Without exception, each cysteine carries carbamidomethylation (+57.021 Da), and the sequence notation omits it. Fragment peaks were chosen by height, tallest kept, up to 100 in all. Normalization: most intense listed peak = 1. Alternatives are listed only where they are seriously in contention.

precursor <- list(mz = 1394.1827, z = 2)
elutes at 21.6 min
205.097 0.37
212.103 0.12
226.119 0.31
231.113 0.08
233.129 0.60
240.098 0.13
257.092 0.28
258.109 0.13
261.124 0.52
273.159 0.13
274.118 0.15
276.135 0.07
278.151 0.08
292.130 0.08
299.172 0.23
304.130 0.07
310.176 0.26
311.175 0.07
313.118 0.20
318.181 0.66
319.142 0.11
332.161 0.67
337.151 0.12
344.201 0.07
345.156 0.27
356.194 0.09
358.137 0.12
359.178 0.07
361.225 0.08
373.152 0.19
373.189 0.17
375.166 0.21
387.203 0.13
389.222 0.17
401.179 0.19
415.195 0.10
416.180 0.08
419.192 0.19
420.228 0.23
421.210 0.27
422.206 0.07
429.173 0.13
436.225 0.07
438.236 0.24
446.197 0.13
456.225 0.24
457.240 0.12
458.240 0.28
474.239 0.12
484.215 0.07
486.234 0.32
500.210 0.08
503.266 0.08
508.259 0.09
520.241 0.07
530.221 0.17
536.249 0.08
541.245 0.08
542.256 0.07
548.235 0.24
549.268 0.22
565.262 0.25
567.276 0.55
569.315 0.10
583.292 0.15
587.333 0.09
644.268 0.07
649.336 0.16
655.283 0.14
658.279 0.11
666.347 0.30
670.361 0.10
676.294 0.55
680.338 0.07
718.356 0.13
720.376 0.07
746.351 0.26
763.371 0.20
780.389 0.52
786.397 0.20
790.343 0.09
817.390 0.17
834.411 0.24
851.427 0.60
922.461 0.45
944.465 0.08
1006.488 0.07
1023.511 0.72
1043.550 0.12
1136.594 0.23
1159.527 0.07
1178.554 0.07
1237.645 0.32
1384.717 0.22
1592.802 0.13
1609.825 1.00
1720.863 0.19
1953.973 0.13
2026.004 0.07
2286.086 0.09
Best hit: GFLANPYASEQPQFTITAANVEQYK 0.99
Elemental formula: C127H187N31O40 | Calculated mass: 2786.3552 Da | Explained intensity: 68% | Backbone bonds with an ion: 18 of 24 | Measured neutral mass: 2786.351 Da | Order not shown by the fragments: G1-F2, P6-Y7, S9-Q11, P12-Q13, Y24-K25
Annotated peaks:
* 1609.825 = y14
* 1023.511 = y9
* 332.161 = internal-PYA
* 318.181 = b3
* 851.427 = y7
* 233.129 = internal-PY-CO
* 567.276 = y4
* 676.294 = internal-PYASEQ
* 780.389 = y6
* 261.124 = internal-PY
* 922.461 = y8
* 205.097 = b2
* 1237.645 = y11
* 486.234 = b5-NH3
* 226.119 = internal-QP
* 666.347 = y5
* 421.210 = y3-NH3
* 310.176 = y2
* 746.351 = b7-NH3
* 834.411 = b8
* 548.235 = internal-PYASE
* 438.236 = y3
* 299.172 = internal-LAN
* 1136.594 = y10
* 1384.717 = y12
* 549.268 = y4-H2O
* 375.166 = internal-NPY
* 763.371 = b7
* 419.192 = internal-PYAS
* 1720.863 = y15-NH3
* 373.189 = internal-PQF
* 389.222 = b4
* 817.390 = b8-NH3
* 583.292 = b6-NH3
* 1592.802 = y14-NH3
* 258.109 = internal-EQ
* 1953.973 = y17
* 240.098 = internal-EQ-H2O
* 212.103 = internal-NP
* 356.194 = internal-AANV
* 361.225 = a4
* 416.180 = internal-ASEQ
* 503.266 = b5
* 292.130 = internal-QY
* 1006.488 = y9-NH3
* 1178.554 = b11
* 276.135 = internal-QF
* 520.241 = internal-VEQY

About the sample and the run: The proteins had been digested by trypsin. The spectra come from Q Exactive, and fragmentation was by HCD.